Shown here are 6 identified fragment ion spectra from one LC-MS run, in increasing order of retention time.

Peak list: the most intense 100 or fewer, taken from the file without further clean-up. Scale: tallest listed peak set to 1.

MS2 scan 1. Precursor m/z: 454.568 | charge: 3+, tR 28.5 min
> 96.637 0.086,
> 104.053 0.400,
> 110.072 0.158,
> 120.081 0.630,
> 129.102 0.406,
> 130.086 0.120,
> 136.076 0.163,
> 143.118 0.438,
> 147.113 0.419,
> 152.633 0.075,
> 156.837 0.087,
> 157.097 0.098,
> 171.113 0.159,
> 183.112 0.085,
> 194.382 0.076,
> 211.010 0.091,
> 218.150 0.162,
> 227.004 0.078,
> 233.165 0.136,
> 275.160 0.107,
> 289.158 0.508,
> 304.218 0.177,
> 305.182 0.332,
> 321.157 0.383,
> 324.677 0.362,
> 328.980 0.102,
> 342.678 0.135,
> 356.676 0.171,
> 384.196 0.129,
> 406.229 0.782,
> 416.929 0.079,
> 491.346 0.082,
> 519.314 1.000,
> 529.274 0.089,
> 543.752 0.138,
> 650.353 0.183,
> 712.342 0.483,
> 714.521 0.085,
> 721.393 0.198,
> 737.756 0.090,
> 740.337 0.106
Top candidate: IGHSVM(ox)AMITSAK
Confidence: near certain, 99%
Mods: oxidation on M6; Formula: C57H100N16O18S2; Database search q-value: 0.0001; Order not fixed by the main ion series: I1-G2, H3-M6
Identified fragments: 104.053 [Imm-M]; 110.072 [Imm-H]; 129.102 [y1-H2O]; 130.086 [y1-NH3]; 143.118 [a2]; 147.113 [y1]; 171.113 [b2]; 218.150 [y2]; 305.182 [y3]; 321.157 [b6²⁺]; 356.676 [b7²⁺]; 406.229 [y4]; 519.314 [y5]; 650.353 [y6]; 712.342 [b7]; 721.393 [y7]

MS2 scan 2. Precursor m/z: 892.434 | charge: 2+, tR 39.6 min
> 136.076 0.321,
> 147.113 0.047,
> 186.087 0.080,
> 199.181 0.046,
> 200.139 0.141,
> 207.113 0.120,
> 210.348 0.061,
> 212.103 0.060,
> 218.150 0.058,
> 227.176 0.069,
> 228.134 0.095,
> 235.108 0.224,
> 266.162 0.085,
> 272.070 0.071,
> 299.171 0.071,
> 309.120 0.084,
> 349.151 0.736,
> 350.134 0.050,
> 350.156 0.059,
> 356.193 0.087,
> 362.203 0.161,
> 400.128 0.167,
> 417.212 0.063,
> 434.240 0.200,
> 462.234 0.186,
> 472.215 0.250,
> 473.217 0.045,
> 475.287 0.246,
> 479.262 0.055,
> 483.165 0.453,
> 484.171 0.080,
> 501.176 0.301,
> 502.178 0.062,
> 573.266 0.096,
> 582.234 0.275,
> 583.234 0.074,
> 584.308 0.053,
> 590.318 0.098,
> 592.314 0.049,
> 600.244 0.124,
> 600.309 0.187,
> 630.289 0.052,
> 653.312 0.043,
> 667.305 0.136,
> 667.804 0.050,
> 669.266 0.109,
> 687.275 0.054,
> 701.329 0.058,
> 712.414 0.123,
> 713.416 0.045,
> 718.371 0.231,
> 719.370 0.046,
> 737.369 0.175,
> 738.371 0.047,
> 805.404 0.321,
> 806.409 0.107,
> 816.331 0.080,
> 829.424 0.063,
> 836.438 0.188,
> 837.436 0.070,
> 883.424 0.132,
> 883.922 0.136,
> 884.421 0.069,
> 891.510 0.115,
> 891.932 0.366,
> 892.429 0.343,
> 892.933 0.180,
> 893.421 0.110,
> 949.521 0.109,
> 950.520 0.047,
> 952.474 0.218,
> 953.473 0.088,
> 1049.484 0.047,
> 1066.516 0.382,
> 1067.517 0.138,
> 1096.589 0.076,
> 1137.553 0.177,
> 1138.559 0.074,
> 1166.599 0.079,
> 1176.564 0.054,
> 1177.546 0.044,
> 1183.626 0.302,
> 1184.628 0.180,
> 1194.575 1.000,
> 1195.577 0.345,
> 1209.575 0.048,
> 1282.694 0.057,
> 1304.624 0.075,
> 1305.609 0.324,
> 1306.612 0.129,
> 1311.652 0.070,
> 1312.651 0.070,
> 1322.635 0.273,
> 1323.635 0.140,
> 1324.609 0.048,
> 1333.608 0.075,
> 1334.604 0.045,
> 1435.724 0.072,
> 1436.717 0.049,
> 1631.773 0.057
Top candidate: YANLQGANFSGADLGSAK
Confidence: near certain, 99%
Mods: none; Formula: C77H118N22O27; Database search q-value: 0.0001; Order not fixed by the main ion series: Y1-A2, Q5-G6, G11-A12, G15-S16
Identified fragments: 136.076 [Imm-Y]; 147.113 [y1]; 186.087 [int. AN]; 200.139 [y2-H2O]; 207.113 [a2]; 218.150 [y2]; 228.134 [int. NL]; 235.108 [b2]; 299.171 [int. ANL]; 349.151 [b3]; 350.156 [b3+i]; 356.193 [int. NLQ]; 362.203 [y4]; 434.240 [a4]; 462.234 [b4]; 475.287 [y5]; 573.266 [b5-NH3]; 590.318 [y6]; 630.289 [b6-NH3]; 653.312 [y14-NH3²⁺]; 701.329 [b7-NH3]; 718.371 [y8]; 719.370 [y8+i]; 805.404 [y9]; 806.409 [y9+i]; 883.424 [p-H2O²⁺]; 883.922 [p-H2O²⁺+i]; 884.421 [p-H2O²⁺+2i]; 892.429 [p²⁺]; 892.933 [p²⁺+i]; 952.474 [y10]; 953.473 [y10+i]; 1066.516 [y11]; 1067.517 [y11+i]; 1137.553 [y12]; 1138.559 [y12+i]; 1304.624 [y14-H2O]; 1305.609 [y14-NH3]; 1306.612 [y14-NH3+i]; 1322.635 [y14]; 1323.635 [y14+i]; 1435.724 [y15]; 1436.717 [y15+i]

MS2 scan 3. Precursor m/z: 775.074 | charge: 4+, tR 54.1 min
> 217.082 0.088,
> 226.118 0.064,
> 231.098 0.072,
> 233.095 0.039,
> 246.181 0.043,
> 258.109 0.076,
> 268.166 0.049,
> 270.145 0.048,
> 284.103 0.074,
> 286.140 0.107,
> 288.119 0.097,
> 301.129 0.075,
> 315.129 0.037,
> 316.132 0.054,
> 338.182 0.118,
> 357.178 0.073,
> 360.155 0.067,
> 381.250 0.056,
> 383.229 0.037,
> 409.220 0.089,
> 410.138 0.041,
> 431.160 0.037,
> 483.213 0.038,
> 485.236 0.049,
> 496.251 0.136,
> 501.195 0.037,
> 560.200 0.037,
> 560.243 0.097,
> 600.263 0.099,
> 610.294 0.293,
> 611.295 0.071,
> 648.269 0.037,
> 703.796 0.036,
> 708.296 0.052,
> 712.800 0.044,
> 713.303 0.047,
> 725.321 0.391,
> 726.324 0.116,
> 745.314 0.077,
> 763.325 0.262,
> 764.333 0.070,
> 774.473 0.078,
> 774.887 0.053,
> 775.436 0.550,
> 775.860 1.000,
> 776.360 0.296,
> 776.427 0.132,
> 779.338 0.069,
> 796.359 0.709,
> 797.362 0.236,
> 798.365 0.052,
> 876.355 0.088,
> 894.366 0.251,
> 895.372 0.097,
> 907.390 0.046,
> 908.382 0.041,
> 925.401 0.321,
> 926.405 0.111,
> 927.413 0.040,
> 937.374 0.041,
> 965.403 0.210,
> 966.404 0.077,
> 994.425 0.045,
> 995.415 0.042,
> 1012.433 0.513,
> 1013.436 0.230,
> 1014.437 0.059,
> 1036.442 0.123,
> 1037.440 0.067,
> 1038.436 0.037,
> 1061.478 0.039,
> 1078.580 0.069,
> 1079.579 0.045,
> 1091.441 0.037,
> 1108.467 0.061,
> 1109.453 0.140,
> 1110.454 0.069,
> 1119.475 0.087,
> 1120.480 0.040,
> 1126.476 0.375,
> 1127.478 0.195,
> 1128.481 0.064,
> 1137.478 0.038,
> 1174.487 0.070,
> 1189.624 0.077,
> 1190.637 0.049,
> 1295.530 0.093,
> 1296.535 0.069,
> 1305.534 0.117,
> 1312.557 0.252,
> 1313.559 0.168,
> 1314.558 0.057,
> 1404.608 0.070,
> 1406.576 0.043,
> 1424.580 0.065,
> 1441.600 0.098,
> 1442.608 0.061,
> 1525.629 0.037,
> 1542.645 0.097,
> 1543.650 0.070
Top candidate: VGEAGADYMAATADTMTEWNSEADNSAYR
Confidence: near certain, 99%
Mods: none; Formula: C128H189N35O51S2; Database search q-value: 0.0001; Order not fixed by the main ion series: V1-E3, G5-A6, A13-M16, Y28-R29
Identified fragments: 217.082 [int. DT]; 231.098 [int. TE]; 233.095 [int. TM]; 258.109 [int. GEA]; 286.140 [b3]; 288.119 [int. TAD]; 301.129 [int. WN]; 315.129 [int. GEAG]; 338.182 [y2]; 357.178 [b4]; 409.220 [y3]; 410.138 [int. DYM]; 485.236 [b6]; 496.251 [y4]; 600.263 [b7]; 610.294 [y5]; 611.295 [y5+i]; 648.269 [y11-NH3²⁺]; 703.796 [y26⁴⁺]; 708.296 [y6-NH3]; 725.321 [y6]; 726.324 [y6+i]; 745.314 [b8-H2O]; 763.325 [b8]; 764.333 [b8+i]; 779.338 [y7-NH3]; 796.359 [y7]; 797.362 [y7+i]; 798.365 [y7+2i]; 876.355 [b9-H2O]; 894.366 [b9]; 895.372 [b9+i]; 907.390 [y8-H2O]; 908.382 [y8-NH3]; 925.401 [y8]; 926.405 [y8+i]; 927.413 [y8+2i]; 965.403 [b10]; 966.404 [b10+i]; 994.425 [y9-H2O]; 995.415 [y9-NH3]; 1012.433 [y9]; 1013.436 [y9+i]; 1014.437 [y9+2i]; 1036.442 [b11]; 1037.440 [b11+i]; 1038.436 [b11+2i]; 1108.467 [y10-H2O]; 1109.453 [y10-NH3]; 1110.454 [y10-NH3+i]; 1119.475 [b12-H2O]; 1120.480 [b12-H2O+i]; 1126.476 [y10]; 1127.478 [y10+i]; 1128.481 [y10+2i]; 1137.478 [b12]; 1295.530 [y11-NH3]; 1296.535 [y11-NH3+i]; 1305.534 [b14-H2O]; 1312.557 [y11]; 1313.559 [y11+i]; 1314.558 [y11+2i]; 1406.576 [y26²⁺]; 1441.600 [y12]; 1442.608 [y12+i]; 1525.629 [y13-NH3]; 1542.645 [y13]; 1543.650 [y13+i]

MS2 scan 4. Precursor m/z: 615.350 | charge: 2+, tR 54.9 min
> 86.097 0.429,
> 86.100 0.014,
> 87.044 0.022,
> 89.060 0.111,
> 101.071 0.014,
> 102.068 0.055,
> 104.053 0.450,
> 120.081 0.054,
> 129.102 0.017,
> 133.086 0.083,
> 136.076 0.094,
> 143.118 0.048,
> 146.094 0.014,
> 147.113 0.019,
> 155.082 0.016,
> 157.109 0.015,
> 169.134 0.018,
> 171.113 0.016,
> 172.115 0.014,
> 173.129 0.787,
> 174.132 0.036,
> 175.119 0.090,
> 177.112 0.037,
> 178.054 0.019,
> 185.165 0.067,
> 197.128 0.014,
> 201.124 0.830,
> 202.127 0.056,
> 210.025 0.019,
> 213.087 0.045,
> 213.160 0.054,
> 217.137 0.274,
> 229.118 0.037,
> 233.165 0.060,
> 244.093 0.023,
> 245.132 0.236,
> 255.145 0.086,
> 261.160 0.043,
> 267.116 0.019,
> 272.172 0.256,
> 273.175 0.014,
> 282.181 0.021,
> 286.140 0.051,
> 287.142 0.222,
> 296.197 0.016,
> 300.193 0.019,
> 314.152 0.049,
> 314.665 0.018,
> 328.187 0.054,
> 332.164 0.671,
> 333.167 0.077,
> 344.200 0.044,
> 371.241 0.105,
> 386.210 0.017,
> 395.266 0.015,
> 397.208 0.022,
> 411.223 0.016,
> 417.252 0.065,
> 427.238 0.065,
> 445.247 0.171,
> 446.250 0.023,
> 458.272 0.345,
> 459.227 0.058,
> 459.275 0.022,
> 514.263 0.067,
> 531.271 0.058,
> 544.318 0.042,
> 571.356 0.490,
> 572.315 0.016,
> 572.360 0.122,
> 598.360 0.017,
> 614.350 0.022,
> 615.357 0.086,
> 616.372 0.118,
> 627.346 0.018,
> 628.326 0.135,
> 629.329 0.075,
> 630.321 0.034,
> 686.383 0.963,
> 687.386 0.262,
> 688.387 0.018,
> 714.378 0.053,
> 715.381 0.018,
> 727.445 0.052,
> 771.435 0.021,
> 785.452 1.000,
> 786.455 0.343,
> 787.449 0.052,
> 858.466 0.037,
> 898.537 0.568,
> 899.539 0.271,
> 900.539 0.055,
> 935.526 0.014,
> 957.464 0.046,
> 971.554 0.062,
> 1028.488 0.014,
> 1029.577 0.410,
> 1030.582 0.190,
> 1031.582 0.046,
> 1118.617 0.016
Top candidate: SLMLVDISVPR
Confidence: near certain, 99%
Mods: none; Formula: C54H96N14O16S; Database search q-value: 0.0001; Order not fixed by the main ion series: S1-L2
Identified fragments: 86.097 [Imm-L/I]; 104.053 [Imm-M]; 157.109 [y1-H2O]; 169.134 [int. VP-CO]; 173.129 [a2]; 174.132 [a2+i]; 175.119 [y1]; 185.165 [int. LV-CO]; 197.128 [int. VP]; 201.124 [b2]; 202.127 [b2+i]; 213.160 [int. LV]; 217.137 [int. LM-CO]; 229.118 [int. DI]; 245.132 [int. LM]; 255.145 [y2-NH3]; 272.172 [y2]; 273.175 [y2+i]; 282.181 [int. ISV-H2O]; 300.193 [int. ISV]; 314.152 [b3-H2O]; 328.187 [int. LVD]; 332.164 [b3]; 333.167 [b3+i]; 344.200 [int. MLV]; 371.241 [y3]; 417.252 [a4]; 427.238 [b4-H2O]; 445.247 [b4]; 446.250 [b4+i]; 458.272 [y4]; 459.227 [int. MLVD]; 459.275 [y4+i]; 544.318 [b5]; 571.356 [y5]; 572.360 [y5+i]; 686.383 [y6]; 687.386 [y6+i]; 688.387 [y6+2i]; 785.452 [y7]; 786.455 [y7+i]; 898.537 [y8]; 899.539 [y8+i]; 900.539 [y8+2i]; 1029.577 [y9]; 1030.582 [y9+i]; 1031.582 [y9+2i]

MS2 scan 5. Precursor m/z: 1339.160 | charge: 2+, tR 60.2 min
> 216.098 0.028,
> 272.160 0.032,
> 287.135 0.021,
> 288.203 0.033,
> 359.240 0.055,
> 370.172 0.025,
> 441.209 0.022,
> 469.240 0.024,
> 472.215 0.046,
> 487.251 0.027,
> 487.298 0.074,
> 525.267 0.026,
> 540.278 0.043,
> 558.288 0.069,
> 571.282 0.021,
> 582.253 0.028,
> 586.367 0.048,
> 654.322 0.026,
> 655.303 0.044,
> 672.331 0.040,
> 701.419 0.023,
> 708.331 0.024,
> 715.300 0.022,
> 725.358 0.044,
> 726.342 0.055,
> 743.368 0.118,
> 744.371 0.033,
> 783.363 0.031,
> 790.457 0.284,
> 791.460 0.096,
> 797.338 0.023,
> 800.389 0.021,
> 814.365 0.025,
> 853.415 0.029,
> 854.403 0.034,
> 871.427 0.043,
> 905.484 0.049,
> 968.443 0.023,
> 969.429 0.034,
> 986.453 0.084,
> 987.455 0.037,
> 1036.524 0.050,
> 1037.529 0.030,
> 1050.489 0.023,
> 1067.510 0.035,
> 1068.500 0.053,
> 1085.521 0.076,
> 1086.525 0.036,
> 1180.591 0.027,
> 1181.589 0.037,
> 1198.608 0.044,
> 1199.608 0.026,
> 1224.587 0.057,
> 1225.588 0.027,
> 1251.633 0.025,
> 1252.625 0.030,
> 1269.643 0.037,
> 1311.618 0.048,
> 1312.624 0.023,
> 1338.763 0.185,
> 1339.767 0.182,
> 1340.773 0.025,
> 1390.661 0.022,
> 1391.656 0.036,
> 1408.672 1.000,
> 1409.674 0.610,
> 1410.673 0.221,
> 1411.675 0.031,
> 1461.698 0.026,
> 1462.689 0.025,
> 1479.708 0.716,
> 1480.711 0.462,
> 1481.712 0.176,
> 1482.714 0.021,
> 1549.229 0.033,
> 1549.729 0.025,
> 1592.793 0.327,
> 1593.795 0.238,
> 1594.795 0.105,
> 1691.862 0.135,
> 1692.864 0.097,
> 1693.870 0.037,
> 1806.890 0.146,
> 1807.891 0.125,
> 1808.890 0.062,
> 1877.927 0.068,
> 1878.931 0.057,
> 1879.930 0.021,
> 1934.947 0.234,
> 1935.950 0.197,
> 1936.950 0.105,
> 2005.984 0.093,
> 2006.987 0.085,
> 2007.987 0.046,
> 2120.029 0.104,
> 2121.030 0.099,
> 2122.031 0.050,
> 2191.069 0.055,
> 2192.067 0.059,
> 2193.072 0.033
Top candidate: TAVSQANAGADVIAPSGMMDGFVQAIR
Confidence: near certain, 99%
Mods: none; Formula: C113H185N33O38S2; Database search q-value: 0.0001; Order not fixed by the main ion series: T1-V3, S4-Q5, G17-M18, G21-F22, I26-R27
Identified fragments: 216.098 [int. SQ]; 272.160 [b3]; 287.135 [int. SQA]; 288.203 [y2]; 359.240 [y3]; 469.240 [b5-H2O]; 487.251 [b5]; 487.298 [y4]; 540.278 [b6-H2O]; 558.288 [b6]; 586.367 [y5]; 654.322 [b7-H2O]; 655.303 [b7-NH3]; 672.331 [b7]; 725.358 [b8-H2O]; 726.342 [b8-NH3]; 743.368 [b8]; 744.371 [b8+i]; 783.363 [b9-NH3]; 790.457 [y7]; 791.460 [y7+i]; 800.389 [b9]; 853.415 [b10-H2O]; 854.403 [b10-NH3]; 871.427 [b10]; 905.484 [y8]; 968.443 [b11-H2O]; 969.429 [b11-NH3]; 986.453 [b11]; 987.455 [b11+i]; 1036.524 [y9]; 1037.529 [y9+i]; 1067.510 [b12-H2O]; 1068.500 [b12-NH3]; 1085.521 [b12]; 1086.525 [b12+i]; 1180.591 [b13-H2O]; 1181.589 [b13-NH3]; 1198.608 [b13]; 1199.608 [b13+i]; 1224.587 [y11]; 1225.588 [y11+i]; 1251.633 [b14-H2O]; 1252.625 [b14-NH3]; 1269.643 [b14]; 1311.618 [y12]; 1312.624 [y12+i]; 1390.661 [y13-H2O]; 1391.656 [y13-NH3]; 1408.672 [y13]; 1409.674 [y13+i]; 1410.673 [y13+2i]; 1411.675 [y13+3i]; 1461.698 [y14-H2O]; 1462.689 [y14-H2O+i]; 1479.708 [y14]; 1480.711 [y14+i]; 1481.712 [y14+2i]; 1482.714 [y14+3i]; 1592.793 [y15]; 1593.795 [y15+i]; 1594.795 [y15+2i]; 1691.862 [y16]; 1692.864 [y16+i]; 1693.870 [y16+2i]; 1806.890 [y17]; 1807.891 [y17+i]; 1808.890 [y17+2i]; 1877.927 [y18]; 1878.931 [y18+i]; 1879.930 [y18+2i]; 1934.947 [y19]; 1935.950 [y19+i]; 1936.950 [y19+2i]; 2005.984 [y20]; 2006.987 [y20+i]; 2007.987 [y20+2i]; 2120.029 [y21]; 2121.030 [y21+i]; 2122.031 [y21+2i]; 2191.069 [y22]; 2192.067 [y22+i]; 2193.072 [y22+2i]

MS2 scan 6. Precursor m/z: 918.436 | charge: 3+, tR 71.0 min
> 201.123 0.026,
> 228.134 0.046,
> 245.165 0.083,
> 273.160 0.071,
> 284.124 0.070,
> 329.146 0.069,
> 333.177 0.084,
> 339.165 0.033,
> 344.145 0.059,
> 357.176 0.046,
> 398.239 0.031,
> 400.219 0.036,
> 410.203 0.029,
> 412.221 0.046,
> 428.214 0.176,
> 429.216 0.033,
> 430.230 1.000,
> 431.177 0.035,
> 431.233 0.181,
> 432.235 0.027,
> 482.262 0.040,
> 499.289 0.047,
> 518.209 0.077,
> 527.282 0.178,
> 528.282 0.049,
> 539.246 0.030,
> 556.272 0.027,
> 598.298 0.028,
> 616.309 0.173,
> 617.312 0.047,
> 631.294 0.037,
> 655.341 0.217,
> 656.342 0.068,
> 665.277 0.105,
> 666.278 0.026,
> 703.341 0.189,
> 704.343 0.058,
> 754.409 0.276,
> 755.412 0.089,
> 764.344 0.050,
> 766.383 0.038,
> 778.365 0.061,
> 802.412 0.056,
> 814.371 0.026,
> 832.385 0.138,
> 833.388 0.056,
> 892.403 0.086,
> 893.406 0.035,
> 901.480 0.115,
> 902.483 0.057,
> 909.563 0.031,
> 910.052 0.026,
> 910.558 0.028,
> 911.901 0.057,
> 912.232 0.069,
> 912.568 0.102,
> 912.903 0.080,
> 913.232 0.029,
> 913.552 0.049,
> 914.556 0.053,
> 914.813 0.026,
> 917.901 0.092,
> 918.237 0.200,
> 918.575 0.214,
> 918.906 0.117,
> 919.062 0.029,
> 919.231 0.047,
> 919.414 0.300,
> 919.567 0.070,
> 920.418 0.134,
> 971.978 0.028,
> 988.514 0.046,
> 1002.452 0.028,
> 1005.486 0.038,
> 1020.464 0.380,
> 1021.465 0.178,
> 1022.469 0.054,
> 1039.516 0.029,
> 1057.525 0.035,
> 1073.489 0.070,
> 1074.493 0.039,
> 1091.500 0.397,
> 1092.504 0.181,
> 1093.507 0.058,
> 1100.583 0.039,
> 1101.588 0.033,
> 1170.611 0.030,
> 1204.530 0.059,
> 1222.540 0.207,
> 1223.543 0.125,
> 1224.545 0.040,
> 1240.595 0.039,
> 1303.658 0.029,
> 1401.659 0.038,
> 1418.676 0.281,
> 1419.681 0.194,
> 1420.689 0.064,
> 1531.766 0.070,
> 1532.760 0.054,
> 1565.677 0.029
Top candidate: VGAEAVQVFSSLDDLMATSESWPGEK
Confidence: near certain, 99%
Mods: none; Formula: C120H185N29O43S; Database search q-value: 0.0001; Order not fixed by the main ion series: V1-A3, S11-L12, T18-S19, G24-K26
Identified fragments: 201.123 [int. SL]; 228.134 [b3]; 284.124 [int. PGE]; 329.146 [int. GAEA]; 333.177 [y3]; 339.165 [b4-H2O]; 344.145 [int. LDD]; 357.176 [b4]; 398.239 [int. AVQV]; 400.219 [a5]; 410.203 [b5-H2O]; 412.221 [y4-H2O]; 428.214 [b5]; 429.216 [b5+i]; 430.230 [y4]; 431.177 [int. SLDD]; 431.233 [y4+i]; 432.235 [y4+2i]; 499.289 [a6]; 527.282 [b6]; 528.282 [b6+i]; 598.298 [y5-H2O]; 616.309 [y5]; 617.312 [y5+i]; 655.341 [b7]; 656.342 [b7+i]; 703.341 [y6]; 704.343 [y6+i]; 754.409 [b8]; 755.412 [b8+i]; 814.371 [y7-H2O]; 832.385 [y7]; 833.388 [y7+i]; 901.480 [b9]; 902.483 [b9+i]; 988.514 [b10]; 1002.452 [y9-H2O]; 1020.464 [y9]; 1021.465 [y9+i]; 1022.469 [y9+2i]; 1057.525 [b11-H2O]; 1073.489 [y10-H2O]; 1074.493 [y10-H2O+i]; 1091.500 [y10]; 1092.504 [y10+i]; 1093.507 [y10+2i]; 1170.611 [b12-H2O]; 1204.530 [y11-H2O]; 1222.540 [y11]; 1223.543 [y11+i]; 1224.545 [y11+2i]; 1303.658 [b13]; 1401.659 [b14-NH3]; 1418.676 [b14]; 1419.681 [b14+i]; 1420.689 [b14+2i]; 1531.766 [b15]; 1532.760 [b15+i]; 1565.677 [y14]

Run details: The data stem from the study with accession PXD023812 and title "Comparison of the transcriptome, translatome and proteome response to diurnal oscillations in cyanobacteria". The specimen is from Synechocystis sp. PCC 6803 substr. GT-I. Sample details: strain: PCC 6803 substrain GT-I; material: cells; medium: BG-11; setting: turbidostat photobioreactor, artificial day-night light regime, 7% CO2. Digestion protease: trypsin. Precursors were fragmented using HCD; instrument: Q Exactive HF.